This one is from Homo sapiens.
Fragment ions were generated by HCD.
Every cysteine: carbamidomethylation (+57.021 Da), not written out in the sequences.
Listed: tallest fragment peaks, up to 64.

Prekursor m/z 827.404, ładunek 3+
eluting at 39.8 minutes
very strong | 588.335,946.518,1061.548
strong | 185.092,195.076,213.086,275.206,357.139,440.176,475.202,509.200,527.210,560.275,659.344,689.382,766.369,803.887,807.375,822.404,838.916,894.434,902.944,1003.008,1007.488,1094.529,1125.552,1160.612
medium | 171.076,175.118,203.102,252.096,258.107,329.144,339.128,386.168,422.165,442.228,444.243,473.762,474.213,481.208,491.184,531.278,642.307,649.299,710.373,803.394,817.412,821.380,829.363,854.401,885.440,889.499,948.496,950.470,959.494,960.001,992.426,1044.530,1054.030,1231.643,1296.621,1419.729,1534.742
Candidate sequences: {"ETGSTSIQAADSTAVN[+0.9840]GSITPTDKK": "very high"}
PTMs: deamidation on N16
Share of listed intensity explained: 53%
Bonds covered: 16 of 24
Protein match: Cytokine-like nuclear factor N-PAC (GLYR1, Q49A26)
Organism: Homo sapiens
Assigned peaks:
1061.548 → y10
588.335 → y5
946.518 → y9
1003.008 → y20++
689.382 → y6
894.434 → y18-NH3++
1160.612 → y11
902.944 → y18++
275.206 → y2
838.916 → y17++
1125.552 → y23++
213.086 → b2-H2O
357.139 → b4-H2O
531.278 → y10++
803.394 → y16++
442.228 → internal PTDK
1044.530 → y10-NH3
1231.643 → y12
386.168 → internal QAAD
203.102 → a2
889.499 → y8
959.494 → y19++
1419.729 → y14
1534.742 → y15
258.107 → internal AAD
710.373 → y14++
950.470 → y19-H2O++
473.762 → y9++